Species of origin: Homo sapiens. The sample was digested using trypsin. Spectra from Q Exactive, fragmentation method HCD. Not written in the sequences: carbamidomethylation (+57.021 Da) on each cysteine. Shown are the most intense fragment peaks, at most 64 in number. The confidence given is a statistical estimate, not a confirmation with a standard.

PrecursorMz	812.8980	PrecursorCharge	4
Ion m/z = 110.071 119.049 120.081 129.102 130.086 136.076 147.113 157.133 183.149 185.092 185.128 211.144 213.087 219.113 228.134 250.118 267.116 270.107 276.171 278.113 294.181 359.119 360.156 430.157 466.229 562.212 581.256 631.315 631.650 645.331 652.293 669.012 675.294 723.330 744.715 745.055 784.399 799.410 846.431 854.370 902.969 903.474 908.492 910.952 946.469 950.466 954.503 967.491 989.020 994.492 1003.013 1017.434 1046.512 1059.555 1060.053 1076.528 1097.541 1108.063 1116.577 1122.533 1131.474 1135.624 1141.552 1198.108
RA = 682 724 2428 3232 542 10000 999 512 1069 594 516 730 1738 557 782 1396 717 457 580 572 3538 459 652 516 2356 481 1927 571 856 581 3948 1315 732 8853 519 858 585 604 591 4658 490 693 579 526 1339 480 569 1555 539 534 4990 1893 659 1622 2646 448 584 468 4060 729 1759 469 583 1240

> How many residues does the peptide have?
It contains 28 residues.

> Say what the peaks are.
  147.11 y1
  294.18 y2
  466.23 y4
  581.26 y5
  652.29 y6
  723.33 y7
  854.37 y8
  1017.43 y9
  1131.47 y10
  1076.53 y19(2+)
  211.14 b2
  675.29 b6
  950.47 b8
  846.43 b14(2+)
  902.97 b15(2+)
  967.49 b16(2+)
  645.33 b16(3+)
  1003.01 b17(2+)
  669.01 b17(3+)
  1059.56 b18(2+)
  1116.58 b19(2+)
  744.72 b19(3+)
  1198.11 b20(2+)
  129.10 y1-H2O
  130.09 y1-NH3
  276.17 y2-H2O
  1141.55 y20-NH3(2+)
  994.49 b17-NH3(2+)
  1108.06 b19-NH3(2+)
  183.15 a2
  157.13 AI-CO internal
  185.09 PD-CO internal
  185.13 AI internal
  213.09 PD internal
  228.13 LN internal
  250.12 NY-CO internal
  270.11 PDG internal
  278.11 NY internal
  359.12 ADGD internal
  562.21 PDGYE internal
  120.08 F immonium
  136.08 Y immonium
  745.06 b19(3+)+i
  903.47 b15(2+)+i
  1060.05 b18(2+)+i

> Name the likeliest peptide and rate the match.
LPDGYEFKFPNRLNLEAINYMAADGDFK - firm, 99%

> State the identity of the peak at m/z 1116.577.
The peak at m/z 1116.577 comes from b19(2+), that is, the first 19 residues (LPDGYEFKFPNRLNLEAIN), charge 2+.

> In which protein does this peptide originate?
Galectin-1 (LGALS1, P09382), residues 101 to 128.

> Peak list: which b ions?
b2, b6, b8, b14, b15, b16, b17, b18, b19 and b20.